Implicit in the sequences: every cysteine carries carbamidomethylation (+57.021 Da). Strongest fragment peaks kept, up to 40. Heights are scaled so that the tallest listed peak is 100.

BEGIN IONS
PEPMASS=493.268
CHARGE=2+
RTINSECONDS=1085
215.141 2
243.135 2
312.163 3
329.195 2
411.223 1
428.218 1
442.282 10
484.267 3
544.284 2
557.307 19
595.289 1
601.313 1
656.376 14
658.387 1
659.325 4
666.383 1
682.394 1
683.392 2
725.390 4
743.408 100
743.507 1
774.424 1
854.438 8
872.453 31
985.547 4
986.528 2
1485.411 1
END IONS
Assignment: LESVDLGPR
Reliability: 0.99
Modifications: none
Molecular formula: C42H72N12O15
Monoisotopic mass: 984.5240 Da
Share of listed intensity explained: 86%
Backbone bonds with an ion: 6 of 8
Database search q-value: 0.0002
Observed mass: 984.521 Da
Residues the ladder does not order: G7-R9
Fragment annotation:
| m/z | ion |
|---|---|
| 215.141 | a2 |
| 243.135 | b2 |
| 329.195 | y3 |
| 411.223 | b4-H2O |
| 428.218 | y8-NH3++ |
| 442.282 | y4 |
| 484.267 | precursor-H2O++ |
| 557.307 | y5 |
| 656.376 | y6 |
| 743.408 | y7 |
| 854.438 | y8-H2O |
| 872.453 | y8 |

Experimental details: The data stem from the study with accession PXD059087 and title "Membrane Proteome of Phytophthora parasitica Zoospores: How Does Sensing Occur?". Species sampled: Phytophthora nicotianae. Digestion enzyme: trypsin. The instrument in this experiment was timsTOF Pro.